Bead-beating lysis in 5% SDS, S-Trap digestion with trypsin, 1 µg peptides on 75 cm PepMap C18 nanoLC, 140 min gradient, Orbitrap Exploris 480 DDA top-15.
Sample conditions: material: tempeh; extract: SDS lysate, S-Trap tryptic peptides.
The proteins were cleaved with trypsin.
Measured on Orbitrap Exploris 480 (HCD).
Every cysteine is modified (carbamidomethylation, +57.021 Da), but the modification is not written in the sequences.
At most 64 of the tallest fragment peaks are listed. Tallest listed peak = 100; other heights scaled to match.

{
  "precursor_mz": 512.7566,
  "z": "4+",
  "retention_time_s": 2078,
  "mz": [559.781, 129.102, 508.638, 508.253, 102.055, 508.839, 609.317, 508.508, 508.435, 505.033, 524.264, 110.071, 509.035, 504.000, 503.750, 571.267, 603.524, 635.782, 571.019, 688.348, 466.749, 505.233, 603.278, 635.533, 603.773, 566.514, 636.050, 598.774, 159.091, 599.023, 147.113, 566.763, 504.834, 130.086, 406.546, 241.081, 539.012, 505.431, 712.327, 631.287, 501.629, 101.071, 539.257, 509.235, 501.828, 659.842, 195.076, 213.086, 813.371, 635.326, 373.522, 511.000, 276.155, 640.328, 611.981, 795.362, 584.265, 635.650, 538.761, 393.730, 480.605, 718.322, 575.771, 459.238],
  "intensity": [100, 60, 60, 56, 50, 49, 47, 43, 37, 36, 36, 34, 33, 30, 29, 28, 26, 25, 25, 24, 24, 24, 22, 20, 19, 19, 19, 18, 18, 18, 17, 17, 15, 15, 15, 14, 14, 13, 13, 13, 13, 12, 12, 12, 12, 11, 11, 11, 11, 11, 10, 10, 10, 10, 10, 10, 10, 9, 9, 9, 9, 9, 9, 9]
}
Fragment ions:
| m/z | ion |
|---|---|
| 466.749 | y_8++ |
| 524.264 | y_9++ +D |
| 559.781 | y_10++ +A |
| 373.522 | y_10+++ |
| 609.317 | y_11++ +V |
| 406.546 | y_11+++ |
| 659.842 | y_12++ +T |
| 688.348 | y_13++ +G |
| 459.238 | y_13+++ |
| 640.328 | y_19+++ |
| 584.265 | b_6-H2O |
| 712.327 | b_8-H2O |
| 813.371 | b_9-H2O |
| 102.055 | a_1 |
| 508.253 | precursor-H2O++++ |
| 508.508 | precursor-NH3++++ |
Suggested sequence: ESAKDAAGTVADKSREGAER [probable, 90%]
Elemental formula: C81H138N28O34
Theoretical neutral mass: 2046.9930 Da
Precursor mass error: +2.1 ppm
Bonds covered: 7 of 19
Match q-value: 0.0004
Residues the ladder does not order: S2-A7, K13-R20